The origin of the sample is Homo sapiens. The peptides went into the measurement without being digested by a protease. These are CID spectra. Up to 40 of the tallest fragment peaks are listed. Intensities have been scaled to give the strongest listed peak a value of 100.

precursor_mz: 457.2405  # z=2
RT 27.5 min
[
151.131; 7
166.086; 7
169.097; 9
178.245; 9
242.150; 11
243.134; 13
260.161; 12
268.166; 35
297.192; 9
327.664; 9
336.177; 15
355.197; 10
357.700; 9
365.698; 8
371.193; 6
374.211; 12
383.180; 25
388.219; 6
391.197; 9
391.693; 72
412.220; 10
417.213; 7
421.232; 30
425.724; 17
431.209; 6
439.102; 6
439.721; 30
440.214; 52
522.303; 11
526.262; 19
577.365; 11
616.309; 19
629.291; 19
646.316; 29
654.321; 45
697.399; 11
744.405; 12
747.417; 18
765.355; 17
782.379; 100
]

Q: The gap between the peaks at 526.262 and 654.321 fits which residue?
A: Spacing 128.059 -> glutamine (Q), residue mass 128.059.

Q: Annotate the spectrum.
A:
  260.16 y2 +QL
  388.22 y3 +Q
  646.32 y6 +SGN
  169.10 b2 +AP
  268.17 b3 +V
  355.20 b4 +S
  412.22 b5 +G
  526.26 b6 +N
  654.32 b7 +Q
  782.38 b8 +Q
  242.15 y2-H2O
  243.13 y2-NH3
  371.19 y3-NH3
  629.29 y6-NH3
  765.36 b8-NH3

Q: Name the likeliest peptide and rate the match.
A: APVSGNQQL
Conf.: secure
Further peaks fit a co-eluting peptide: APKPQGPAF, 2+, precursor 456.75. Ions: y1 166.09, b3 297.19, y4 391.20, b5 522.30, y6 616.31, y7 744.41, b8 747.42